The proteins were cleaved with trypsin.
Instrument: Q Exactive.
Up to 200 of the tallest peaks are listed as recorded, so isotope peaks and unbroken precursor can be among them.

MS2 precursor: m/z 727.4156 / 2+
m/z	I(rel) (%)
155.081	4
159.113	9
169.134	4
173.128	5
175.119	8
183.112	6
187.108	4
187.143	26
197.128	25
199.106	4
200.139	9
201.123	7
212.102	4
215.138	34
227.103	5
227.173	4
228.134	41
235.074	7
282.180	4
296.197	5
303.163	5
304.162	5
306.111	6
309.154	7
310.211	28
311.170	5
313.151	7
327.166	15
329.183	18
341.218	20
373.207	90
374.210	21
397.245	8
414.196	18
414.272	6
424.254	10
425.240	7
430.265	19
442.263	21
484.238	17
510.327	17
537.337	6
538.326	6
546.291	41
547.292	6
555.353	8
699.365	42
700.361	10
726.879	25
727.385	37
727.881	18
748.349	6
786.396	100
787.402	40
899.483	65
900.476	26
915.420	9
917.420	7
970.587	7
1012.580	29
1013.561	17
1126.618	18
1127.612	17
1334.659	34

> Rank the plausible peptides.
- LTLNLISPTQPEK [almost certain]

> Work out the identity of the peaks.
{"173.128": "IS-CO internal", "183.112": "IS-H2O internal", "187.143": "a2", "197.128": "b2-H2O", "199.106": "PT internal", "200.139": "LN-CO internal", "201.123": "IS internal", "215.138": "b2", "227.103": "PE internal", "227.173": "LI internal", "228.134": "LN internal", "309.154": "PTQ-H2O internal", "310.211": "b3-H2O", "311.170": "TLN-H2O internal", "327.166": "PTQ internal", "329.183": "TLN internal", "341.218": "LNL internal", "373.207": "y3", "374.210": "y3 13C", "414.196": "SPTQ internal", "414.272": "a4", "424.254": "b4-H2O", "425.240": "b4-NH3", "442.263": "b4", "484.238": "y4-NH3", "537.337": "b5-H2O", "538.326": "b5-NH3", "555.353": "b5", "699.365": "y6", "786.396": "y7", "787.402": "y7 13C", "899.483": "y8", "1012.580": "y9", "1126.618": "y10", "1127.612": "y10 13C"}